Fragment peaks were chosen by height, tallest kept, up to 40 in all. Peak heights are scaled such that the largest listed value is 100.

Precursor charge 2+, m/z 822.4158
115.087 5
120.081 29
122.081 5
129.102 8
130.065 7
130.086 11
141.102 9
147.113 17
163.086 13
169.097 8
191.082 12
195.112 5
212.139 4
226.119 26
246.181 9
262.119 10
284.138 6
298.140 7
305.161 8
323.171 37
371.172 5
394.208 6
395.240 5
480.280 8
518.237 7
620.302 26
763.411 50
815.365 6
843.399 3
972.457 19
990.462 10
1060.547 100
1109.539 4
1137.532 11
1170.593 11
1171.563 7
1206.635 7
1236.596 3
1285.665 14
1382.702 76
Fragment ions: y1+ +K at 147.11, y2+ +V at 246.18, y4+ +SF at 480.28, y6+ +PW at 763.41, y9+ +PAE at 1060.55, y11+ +PQ at 1285.67, y12+ +P at 1382.70, b1+ +[Carbamyl]-F at 191.08, b2+ +A at 262.12, y1-H2O+ at 129.10, y1-NH3+ at 130.09, y10-H2O+ at 1170.59, y10-NH3+ at 1171.56, a1+ at 163.09, int. AP-CO at 141.10, int. AP at 169.10, int. PP at 195.11, int. PQ at 226.12, int. PW at 284.14, int. PAE at 298.14, int. PPQ at 323.17, int. PWS at 371.17, int. APPQ at 394.21, int. PWSF at 518.24, int. PPQPAE at 620.30, imm F at 120.08
Putative peptide: [Carbamyl]-FAPPQPAEPWSFVK, probability 0.90
Mods: carbamylation on the N-terminus
Molecular formula: C80H110N18O20
Calculated monoisotopic mass: 1642.8144 Da
Mass error: +1.6 ppm
Bonds covered: 8 of 13
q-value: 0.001

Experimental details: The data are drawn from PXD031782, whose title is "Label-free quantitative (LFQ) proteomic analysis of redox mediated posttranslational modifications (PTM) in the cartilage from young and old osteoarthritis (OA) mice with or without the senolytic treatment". Sample origin: Mus musculus. Sample details: strain: C57BL/6; material: knee joint cartilage; health: osteoarthritis (anterior cruciate ligament transection). Digested with trypsin. Instrument of acquisition: Q Exactive HF.